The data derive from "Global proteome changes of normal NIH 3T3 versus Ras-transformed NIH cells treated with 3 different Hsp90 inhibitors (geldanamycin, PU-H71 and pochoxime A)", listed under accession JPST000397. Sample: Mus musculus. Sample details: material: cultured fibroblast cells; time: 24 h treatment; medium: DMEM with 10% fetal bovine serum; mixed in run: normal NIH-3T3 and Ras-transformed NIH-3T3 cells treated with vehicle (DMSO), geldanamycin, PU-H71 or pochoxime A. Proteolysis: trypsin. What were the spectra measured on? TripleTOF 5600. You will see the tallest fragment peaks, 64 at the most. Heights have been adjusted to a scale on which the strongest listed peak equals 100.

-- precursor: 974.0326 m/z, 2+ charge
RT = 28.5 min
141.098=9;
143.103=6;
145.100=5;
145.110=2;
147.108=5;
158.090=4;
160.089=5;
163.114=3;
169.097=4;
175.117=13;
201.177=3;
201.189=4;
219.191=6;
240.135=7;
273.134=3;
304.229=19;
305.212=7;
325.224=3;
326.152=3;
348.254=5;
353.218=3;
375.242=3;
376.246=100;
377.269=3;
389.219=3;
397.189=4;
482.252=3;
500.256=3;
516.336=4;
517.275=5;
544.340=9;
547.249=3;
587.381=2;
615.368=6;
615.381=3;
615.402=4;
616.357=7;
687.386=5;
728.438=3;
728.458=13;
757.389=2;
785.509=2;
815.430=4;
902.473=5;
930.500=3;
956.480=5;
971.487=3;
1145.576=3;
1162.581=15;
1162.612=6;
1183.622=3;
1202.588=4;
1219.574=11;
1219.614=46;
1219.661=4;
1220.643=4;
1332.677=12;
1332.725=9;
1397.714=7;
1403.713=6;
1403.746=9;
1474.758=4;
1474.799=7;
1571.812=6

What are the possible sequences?
[iTRAQ8plex]-APAAIGPYSQAVQVDR, 99%

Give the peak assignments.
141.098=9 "n/a";
143.103=6 "n/a";
145.100=5 "n/a";
145.110=2 "n/a";
147.108=5 "n/a";
158.090=4 "y1-NH3";
160.089=5 "n/a";
163.114=3 "n/a";
169.097=4 "internal-PA";
175.117=13 "y1";
201.177=3 "n/a";
201.189=4 "n/a";
219.191=6 "n/a";
240.135=7 "internal-PAA";
273.134=3 "n/a";
304.229=19 "n/a";
305.212=7 "intact tag";
325.224=3 "n/a";
326.152=3 "n/a";
348.254=5 "a1";
353.218=3 "internal-PAAI";
375.242=3 "n/a";
376.246=100 "b1";
377.269=3 "n/a";
389.219=3 "y3";
397.189=4 "n/a";
482.252=3 "n/a";
500.256=3 "y4-NH3";
516.336=4 "a3";
517.275=5 "y4";
544.340=9 "b3";
547.249=3 "internal-PYSQA";
587.381=2 "a4";
615.368=6 "n/a";
615.381=3 "b4";
615.402=4 "n/a";
616.357=7 "n/a";
687.386=5 "y6";
728.438=3 "n/a";
728.458=13 "b5";
757.389=2 "n/a";
785.509=2 "n/a";
815.430=4 "y7";
902.473=5 "y8";
930.500=3 "n/a";
956.480=5 "n/a";
971.487=3 "n/a";
1145.576=3 "y10-NH3";
1162.581=15 "y10";
1162.612=6 "n/a";
1183.622=3 "n/a";
1202.588=4 "y11-NH3";
1219.574=11 "n/a";
1219.614=46 "y11";
1219.661=4 "n/a";
1220.643=4 "n/a";
1332.677=12 "y12";
1332.725=9 "n/a";
1397.714=7 "n/a";
1403.713=6 "y13";
1403.746=9 "n/a";
1474.758=4 "y14";
1474.799=7 "n/a";
1571.812=6 "y15"

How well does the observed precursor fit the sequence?
The calculated value is m/z 974.0337, and the resulting error is -1.1 ppm.

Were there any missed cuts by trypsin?
None.